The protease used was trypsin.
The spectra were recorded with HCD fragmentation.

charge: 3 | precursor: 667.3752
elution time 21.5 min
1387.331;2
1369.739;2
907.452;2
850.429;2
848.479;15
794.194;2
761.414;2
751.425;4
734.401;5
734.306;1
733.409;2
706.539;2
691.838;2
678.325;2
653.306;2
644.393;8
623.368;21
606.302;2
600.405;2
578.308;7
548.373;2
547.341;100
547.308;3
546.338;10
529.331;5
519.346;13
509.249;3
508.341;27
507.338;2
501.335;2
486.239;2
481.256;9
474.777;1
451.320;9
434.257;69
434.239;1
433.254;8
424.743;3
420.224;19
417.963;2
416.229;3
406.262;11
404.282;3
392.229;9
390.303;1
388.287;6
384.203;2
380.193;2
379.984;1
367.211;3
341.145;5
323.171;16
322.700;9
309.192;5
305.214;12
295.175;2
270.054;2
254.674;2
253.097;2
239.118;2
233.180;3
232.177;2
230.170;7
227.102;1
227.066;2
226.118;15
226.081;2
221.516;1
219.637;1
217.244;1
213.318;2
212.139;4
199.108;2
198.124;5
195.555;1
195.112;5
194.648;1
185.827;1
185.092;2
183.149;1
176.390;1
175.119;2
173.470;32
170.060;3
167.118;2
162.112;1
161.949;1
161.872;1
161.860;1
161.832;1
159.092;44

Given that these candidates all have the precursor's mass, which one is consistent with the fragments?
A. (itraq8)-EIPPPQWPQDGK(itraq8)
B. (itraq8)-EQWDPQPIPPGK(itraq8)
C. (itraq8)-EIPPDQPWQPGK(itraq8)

A. Matches (b and y ions) = 10 for A, 4 for B and 6 for C.

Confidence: 99%
Fragment matches: b2 (547.341); b1 (434.257); W immonium (159.092); y2 (508.341); y3 (623.368); int PPPQ (420.224); int PPQ (323.171); int PQ (226.118); y5 (848.479); a2 (519.346); tag ion (305.214); a1 (406.262); y1 (451.320); b3 (644.393); y4-NH3 (734.401); int PQD (341.145); b2-H2O (529.331); int PQ-CO (198.124); int PP (195.112); y4 (751.425); y4-H2O^2 (367.211); int PPQW (509.249); y5^2 (424.743); y5-NH3^2 (416.229); int PP-CO (167.118); int PPPQW (606.302); y2^2 (254.674); y4-H2O (733.409)